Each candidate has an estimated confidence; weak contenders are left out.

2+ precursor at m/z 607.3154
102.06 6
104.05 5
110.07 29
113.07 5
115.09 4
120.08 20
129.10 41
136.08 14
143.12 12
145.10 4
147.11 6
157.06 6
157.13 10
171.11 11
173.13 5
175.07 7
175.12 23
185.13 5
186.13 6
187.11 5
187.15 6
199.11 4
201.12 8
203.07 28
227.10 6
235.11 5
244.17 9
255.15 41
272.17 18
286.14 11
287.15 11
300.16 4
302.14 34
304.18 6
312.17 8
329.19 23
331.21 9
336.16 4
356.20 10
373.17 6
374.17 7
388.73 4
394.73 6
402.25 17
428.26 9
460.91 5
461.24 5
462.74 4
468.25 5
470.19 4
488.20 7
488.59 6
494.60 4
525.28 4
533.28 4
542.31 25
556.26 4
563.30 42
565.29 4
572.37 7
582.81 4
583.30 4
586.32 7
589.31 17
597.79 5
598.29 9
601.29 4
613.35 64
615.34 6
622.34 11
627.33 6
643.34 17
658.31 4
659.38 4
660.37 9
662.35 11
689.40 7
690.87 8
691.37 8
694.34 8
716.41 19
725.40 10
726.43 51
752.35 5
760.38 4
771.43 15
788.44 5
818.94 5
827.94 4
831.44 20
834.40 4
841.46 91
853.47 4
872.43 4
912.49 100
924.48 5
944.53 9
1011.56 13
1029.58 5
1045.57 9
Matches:
1. SDVADLANVGPR - high
Modifications: none
Mass error: +5.3 ppm
Matched intensity: 49%
Backbone bonds with an ion: 10 of 11
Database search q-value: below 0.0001
Protein match: Probable cytosol aminopeptidase (pepA, Q72F03)
Residues: 434-445
Order taken from the database: S1-D2
Ions assigned: 175.12 (y1 +R), 272.17 (y2 +P), 329.19 (y3 +G), 428.26 (y4 +V), 542.31 (y5 +N), 613.35 (y6 +A), 726.43 (y7 +L), 841.46 (y8 +D), 912.49 (y9 +A), 1011.56 (y10 +V), 203.07 (b2 +SD), 302.14 (b3 +V), 373.17 (b4 +A), 488.20 (b5 +D), 255.15 (y2-NH3), 312.17 (y3-NH3), 525.28 (y5-NH3), 470.19 (b5-H2O), 175.07 (a2), 143.12 (internal VA-CO), 157.13 (internal LA-CO), 171.11 (internal VA), 185.13 (internal LA), 286.14 (internal DVA)

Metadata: Organisms in this study: Nitratidesulfovibrio vulgaris str. Hildenborough and Methanococcus maripaludis S2. Sample details: material: whole cells; medium: CCMA medium, anaerobic, 37 °C; time: stationary phase. The protein sample was treated with trypsin for digestion. Mass spectrometer Orbitrap Exploris 480, fragmentation HCD.